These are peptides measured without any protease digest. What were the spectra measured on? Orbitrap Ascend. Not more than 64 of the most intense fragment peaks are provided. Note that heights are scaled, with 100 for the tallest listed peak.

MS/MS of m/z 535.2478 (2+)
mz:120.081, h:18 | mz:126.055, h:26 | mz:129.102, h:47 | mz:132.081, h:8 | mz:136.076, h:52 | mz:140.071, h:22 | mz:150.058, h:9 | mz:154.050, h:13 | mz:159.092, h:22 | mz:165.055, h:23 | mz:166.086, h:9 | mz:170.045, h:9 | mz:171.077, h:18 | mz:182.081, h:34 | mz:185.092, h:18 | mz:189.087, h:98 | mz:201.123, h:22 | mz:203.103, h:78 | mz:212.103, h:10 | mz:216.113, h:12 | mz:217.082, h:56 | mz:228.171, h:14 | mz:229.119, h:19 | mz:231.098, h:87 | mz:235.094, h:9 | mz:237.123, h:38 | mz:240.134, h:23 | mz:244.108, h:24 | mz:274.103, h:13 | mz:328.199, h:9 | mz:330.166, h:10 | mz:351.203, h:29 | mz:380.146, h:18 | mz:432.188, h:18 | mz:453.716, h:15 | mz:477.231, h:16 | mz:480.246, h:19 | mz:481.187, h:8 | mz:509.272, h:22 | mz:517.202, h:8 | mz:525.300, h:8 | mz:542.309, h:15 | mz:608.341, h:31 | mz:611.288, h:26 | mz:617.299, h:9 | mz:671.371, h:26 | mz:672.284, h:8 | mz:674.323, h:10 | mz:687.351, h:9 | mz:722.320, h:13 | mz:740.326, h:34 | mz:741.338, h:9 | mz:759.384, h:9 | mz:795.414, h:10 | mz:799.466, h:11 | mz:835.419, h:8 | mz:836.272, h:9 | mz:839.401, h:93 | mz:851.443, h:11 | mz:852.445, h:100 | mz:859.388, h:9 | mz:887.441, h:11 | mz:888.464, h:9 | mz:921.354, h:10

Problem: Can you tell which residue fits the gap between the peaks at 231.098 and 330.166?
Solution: Gap of 99.068 observed, consistent with residue mass 99.068 for valine (V).

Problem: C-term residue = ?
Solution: F = phenylalanine.

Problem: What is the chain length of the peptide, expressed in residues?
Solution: The peptide has 9 residues.

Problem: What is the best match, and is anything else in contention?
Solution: {"TEVEMEKGF": 0.99}

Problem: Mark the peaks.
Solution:
Imm-F	120.081
y1	166.086
a2	203.103
b2	231.098
b3	330.166
y3	351.203
y4	480.246
y5	611.288
y6-H2O	722.320
y6	740.326
y7	839.401
Probably mixed in: SEGWVKAQY (2+, m/z 534.26): y1 182.081, b2 217.082, b3 274.103, y4 509.272, y5 608.341, b6 687.351, y7 851.443